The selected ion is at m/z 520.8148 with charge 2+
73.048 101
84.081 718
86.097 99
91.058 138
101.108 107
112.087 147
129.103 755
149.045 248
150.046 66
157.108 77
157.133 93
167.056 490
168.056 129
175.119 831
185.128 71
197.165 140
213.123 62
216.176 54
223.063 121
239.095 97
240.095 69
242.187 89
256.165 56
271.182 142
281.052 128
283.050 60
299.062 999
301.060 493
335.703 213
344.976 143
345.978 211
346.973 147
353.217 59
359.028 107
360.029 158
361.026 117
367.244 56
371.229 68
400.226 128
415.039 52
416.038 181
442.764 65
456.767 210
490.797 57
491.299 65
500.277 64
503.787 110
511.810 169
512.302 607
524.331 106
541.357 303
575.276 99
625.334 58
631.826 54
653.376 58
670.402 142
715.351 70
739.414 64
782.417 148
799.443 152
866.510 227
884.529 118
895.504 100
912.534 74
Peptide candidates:
#1 KLEEPLRR [0.99]
Modified residues: none; Formula: C45H81N15O13; Precursor error: +1.2 ppm; Matched intensity: 45%; Protein match: Integral membrane protein (FRAAL5896, Q0RDE8); Location: 126-133; Order taken from the database: P5-R7
Matched peaks: 175.119 y1, 84.081 K-NH3 immonium, 512.302 precursor-NH3++, 541.357 y4, 866.510 b7, 335.703 y5++, 456.767 y7++, 511.810 precursor-H2O++, 799.443 y6, 782.417 y6-NH3, 112.087 R-NH3 immonium, 271.182 y4++, 670.402 y5, 400.226 y6++, 101.108 a1, 524.331 y4-NH3, 895.504 y7-NH3, 86.097 L/I immonium, 242.187 b2, 157.108 y1-H2O, 912.534 y7, 371.229 b3, 500.277 b4, 353.217 b3-H2O, 653.376 y5-NH3, 367.244 int. PLR

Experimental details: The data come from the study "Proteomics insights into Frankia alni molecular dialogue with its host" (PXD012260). Species sampled: Frankia alni ACN14a. Recorded for this sample: strain: ACN14a. The digesting enzyme was trypsin. The mass spectrometer was Q Exactive.